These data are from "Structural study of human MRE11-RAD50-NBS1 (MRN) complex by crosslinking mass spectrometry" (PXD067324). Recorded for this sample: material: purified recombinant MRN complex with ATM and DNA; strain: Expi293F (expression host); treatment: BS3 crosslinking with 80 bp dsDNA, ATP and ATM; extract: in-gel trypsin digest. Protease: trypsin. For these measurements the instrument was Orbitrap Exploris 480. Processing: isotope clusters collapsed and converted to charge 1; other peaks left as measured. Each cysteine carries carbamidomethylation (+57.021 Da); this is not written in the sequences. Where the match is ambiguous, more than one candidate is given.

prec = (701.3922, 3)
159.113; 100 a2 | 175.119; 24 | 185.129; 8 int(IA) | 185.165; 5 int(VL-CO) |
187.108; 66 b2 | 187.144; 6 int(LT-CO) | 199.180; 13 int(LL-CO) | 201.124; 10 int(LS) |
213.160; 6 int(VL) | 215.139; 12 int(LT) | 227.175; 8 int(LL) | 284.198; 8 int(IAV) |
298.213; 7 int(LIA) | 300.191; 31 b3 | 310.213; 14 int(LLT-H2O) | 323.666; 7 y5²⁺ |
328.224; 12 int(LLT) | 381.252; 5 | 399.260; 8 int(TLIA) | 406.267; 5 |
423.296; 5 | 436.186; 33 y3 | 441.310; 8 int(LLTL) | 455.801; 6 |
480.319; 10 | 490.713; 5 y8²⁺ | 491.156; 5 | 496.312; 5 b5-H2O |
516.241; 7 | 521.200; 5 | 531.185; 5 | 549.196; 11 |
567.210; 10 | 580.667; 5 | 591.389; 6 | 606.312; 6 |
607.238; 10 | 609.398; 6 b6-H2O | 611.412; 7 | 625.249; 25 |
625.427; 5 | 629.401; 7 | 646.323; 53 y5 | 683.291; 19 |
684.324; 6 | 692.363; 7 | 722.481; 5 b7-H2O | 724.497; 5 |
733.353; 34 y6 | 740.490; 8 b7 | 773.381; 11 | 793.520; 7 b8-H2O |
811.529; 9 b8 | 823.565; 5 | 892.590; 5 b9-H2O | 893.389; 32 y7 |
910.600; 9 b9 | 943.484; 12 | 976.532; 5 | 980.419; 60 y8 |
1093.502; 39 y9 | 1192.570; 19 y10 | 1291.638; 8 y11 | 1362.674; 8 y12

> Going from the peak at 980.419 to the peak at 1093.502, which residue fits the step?
A residue mass of 113.084, that of leucine or isoleucine (L/I), matches the observed gap of 113.083.

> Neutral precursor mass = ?
2101.155 Da. Working: subtract the proton mass 1.00728 from the m/z, then multiply by 3.

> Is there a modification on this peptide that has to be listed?
The answer is no.

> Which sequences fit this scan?
1. SVLLTLIAVVLSCSPICEK [0.99]

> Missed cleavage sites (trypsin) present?
No missed cleavages.